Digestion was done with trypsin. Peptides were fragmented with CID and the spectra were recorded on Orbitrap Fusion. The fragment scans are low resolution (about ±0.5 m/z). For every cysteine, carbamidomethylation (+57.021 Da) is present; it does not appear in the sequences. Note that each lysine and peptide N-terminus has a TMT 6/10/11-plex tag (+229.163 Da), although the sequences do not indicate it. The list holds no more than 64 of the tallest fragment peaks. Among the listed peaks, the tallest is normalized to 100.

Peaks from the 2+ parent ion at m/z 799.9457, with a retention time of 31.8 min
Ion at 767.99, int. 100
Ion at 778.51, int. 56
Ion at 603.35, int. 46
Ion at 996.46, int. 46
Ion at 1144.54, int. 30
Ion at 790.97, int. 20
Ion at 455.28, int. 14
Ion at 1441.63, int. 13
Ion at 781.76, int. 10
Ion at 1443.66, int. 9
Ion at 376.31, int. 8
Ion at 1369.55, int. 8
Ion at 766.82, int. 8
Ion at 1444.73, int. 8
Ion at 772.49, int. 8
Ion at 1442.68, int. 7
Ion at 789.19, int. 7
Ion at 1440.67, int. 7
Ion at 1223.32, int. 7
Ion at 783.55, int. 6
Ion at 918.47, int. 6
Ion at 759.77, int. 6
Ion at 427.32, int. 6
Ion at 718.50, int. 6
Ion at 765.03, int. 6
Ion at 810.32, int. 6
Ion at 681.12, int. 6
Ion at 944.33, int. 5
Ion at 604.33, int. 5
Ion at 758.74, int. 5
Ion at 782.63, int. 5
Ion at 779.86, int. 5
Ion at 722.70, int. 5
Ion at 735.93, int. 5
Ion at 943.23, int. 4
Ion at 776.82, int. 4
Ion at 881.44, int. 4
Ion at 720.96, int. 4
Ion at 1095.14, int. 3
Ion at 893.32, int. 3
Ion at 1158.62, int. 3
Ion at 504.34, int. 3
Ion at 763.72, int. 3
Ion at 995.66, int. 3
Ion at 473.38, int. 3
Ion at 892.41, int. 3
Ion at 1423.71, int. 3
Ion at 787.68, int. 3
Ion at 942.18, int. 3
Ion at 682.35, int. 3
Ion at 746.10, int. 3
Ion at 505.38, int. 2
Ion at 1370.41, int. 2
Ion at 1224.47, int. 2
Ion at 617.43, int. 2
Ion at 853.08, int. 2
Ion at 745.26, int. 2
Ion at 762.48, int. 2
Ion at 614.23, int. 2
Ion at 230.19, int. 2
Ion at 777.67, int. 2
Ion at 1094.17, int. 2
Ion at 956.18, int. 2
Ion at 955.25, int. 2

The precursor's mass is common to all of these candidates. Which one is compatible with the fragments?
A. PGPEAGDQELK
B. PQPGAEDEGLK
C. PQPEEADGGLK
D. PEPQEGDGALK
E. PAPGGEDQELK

Option C.

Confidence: 99%
Identified fragments: 376.31 -> y1 | 427.32 -> a2 | 455.28 -> b2 | 603.35 -> y4 | 604.33 -> y4 isotope | 718.50 -> y5 | 772.49 -> y6-NH3 | 790.97 -> precursor-H2O²⁺ | 810.32 -> b5 | 881.44 -> b6 | 918.47 -> y7 | 996.46 -> b7 | 1144.54 -> y9